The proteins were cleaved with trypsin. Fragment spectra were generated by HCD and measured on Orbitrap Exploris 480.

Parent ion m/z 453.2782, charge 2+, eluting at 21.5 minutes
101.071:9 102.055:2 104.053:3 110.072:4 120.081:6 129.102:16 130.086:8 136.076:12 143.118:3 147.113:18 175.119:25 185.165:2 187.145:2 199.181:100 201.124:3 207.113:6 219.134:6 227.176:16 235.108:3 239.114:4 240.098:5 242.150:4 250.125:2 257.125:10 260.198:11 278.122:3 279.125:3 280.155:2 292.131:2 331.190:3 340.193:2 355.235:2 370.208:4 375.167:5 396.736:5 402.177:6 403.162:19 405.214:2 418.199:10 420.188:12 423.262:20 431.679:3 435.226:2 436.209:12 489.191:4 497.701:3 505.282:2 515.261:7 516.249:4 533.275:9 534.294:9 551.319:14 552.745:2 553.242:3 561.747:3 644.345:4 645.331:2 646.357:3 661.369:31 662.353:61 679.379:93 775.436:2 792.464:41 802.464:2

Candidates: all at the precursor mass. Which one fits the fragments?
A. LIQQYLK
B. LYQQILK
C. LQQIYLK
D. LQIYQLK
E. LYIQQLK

Candidate A.

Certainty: 99%
Peaks accounted for: 147.113 y1+ | 260.198 y2+ | 423.262 y3+ | 551.319 y4+ | 679.379 y5+ | 340.193 y5++ | 792.464 y6+ | 396.736 y6++ | 227.176 b2+ | 355.235 b3+ | 646.357 b5+ | 129.102 y1-H2O+ | 130.086 y1-NH3+ | 534.294 y4-NH3+ | 662.353 y5-NH3+ | 775.436 y6-NH3+ | 199.181 a2+ | 242.150 int(IQ) | 257.125 int(QQ) | 292.131 int(QY) | 370.208 int(IQQ) | 405.214 int(QYL) | 420.188 int(QQY) | 533.275 int(IQQY) | 101.071 immonium Q | 136.076 immonium Y